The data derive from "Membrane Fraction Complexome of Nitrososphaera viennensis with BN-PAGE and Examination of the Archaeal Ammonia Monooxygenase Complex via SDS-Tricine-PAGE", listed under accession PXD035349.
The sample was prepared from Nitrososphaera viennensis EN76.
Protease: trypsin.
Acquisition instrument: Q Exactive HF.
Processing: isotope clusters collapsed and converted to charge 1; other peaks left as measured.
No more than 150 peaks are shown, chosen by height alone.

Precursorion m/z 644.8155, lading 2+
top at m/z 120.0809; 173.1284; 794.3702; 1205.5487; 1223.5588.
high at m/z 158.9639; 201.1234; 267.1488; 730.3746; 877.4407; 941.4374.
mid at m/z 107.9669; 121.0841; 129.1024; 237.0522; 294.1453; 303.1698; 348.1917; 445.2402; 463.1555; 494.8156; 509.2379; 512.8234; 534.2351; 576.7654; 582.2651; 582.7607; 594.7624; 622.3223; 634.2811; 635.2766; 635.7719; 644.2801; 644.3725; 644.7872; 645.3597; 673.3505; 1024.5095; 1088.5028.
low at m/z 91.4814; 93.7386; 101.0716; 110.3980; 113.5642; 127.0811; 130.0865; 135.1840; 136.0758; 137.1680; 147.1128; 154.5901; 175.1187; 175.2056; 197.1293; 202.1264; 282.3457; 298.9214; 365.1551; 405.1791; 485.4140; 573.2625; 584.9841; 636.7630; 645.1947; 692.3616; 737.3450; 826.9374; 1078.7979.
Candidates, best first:
  SLFFGDLSQM[+15.9949]K (confidence 0.99)
Mods: oxidation on M10
Error: -0.4 ppm
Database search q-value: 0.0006
Protein's organism: Nitrososphaera viennensis
Residues the ladder does not order: S1-L2, S8-Q9
What each peak is: 120.08 F immonium, 173.13 a2, 794.37 y7, 201.12 b2, 941.44 y8, 877.44 y8-CH4SO, 730.37 y7-CH4SO, 348.19 b3, 294.15 y2, 1024.51 y9-CH4SO, 1088.50 y9, 509.24 y4, 622.32 y5, 445.24 y4-CH4SO, 129.10 y1-H2O, 121.08 F immonium isotope, 673.35 y6-CH4SO, 202.13 b2 isotope, 737.35 y6, 147.11 y1, 405.18 y3-NH3, 101.07 Q immonium, 130.09 y1-NH3